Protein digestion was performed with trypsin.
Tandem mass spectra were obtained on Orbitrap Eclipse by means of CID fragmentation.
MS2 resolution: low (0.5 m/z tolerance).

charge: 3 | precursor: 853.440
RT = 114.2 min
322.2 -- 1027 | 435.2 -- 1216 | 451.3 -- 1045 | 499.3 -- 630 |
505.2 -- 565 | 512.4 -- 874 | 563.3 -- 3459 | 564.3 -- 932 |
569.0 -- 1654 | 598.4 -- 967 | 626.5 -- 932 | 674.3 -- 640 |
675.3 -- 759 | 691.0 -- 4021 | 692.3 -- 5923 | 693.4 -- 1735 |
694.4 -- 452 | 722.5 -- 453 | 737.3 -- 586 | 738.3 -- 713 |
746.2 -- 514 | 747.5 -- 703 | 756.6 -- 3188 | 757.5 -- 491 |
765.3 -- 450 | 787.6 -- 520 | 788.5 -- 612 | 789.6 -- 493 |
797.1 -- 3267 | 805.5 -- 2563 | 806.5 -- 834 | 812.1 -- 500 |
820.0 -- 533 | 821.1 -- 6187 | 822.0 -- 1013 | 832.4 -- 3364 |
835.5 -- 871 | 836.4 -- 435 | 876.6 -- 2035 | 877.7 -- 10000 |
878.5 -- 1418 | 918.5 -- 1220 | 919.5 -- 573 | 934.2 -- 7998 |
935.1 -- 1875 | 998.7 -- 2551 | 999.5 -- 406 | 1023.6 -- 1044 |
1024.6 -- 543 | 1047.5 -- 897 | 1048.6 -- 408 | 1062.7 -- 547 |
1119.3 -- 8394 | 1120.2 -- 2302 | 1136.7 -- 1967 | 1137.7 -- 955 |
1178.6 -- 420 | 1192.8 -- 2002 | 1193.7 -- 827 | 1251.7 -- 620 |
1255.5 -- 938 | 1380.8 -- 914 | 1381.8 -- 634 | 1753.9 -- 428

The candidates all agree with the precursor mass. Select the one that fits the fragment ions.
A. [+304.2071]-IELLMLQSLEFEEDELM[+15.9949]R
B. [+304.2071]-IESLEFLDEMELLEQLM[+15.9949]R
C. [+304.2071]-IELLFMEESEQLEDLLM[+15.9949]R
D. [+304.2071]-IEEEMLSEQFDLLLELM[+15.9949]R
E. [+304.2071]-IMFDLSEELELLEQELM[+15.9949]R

B fits best. Counting the matched b and y ions gives 3 for A, 15 for B, 3 for C, 8 for D and 7 for E.

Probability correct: 99%
Assignments: {"y2": 322.2, "y3": 435.2, "y4": 563.3, "y5": 692.3, "y6": 805.5, "y7": 918.5, "y8": 1047.5, "y9": 1178.6, "b4": 747.5, "b5": 876.6, "b6": 1023.6, "b6^2": 512.4, "b7": 1136.7, "b7^2": 569.0, "b8": 1251.7, "b8^2": 626.5, "b9": 1380.8, "b9^2": 691.0, "b10^2": 756.6, "b11^2": 821.1, "b12": 1753.9, "b12^2": 877.7, "b13^2": 934.2, "b14^2": 998.7, "b16^2": 1119.3, "b17^2": 1192.8, "y5-18": 674.3, "y5-17": 675.3, "y6-18": 787.6, "b11-18^2": 812.1, "y4 iso1": 564.3, "y5 iso1": 693.4, "y6 iso1": 806.5, "y7 iso1": 919.5, "b6 iso1": 1024.6, "y8 iso1": 1048.6, "b7 iso1": 1137.7, "b9 iso1": 1381.8}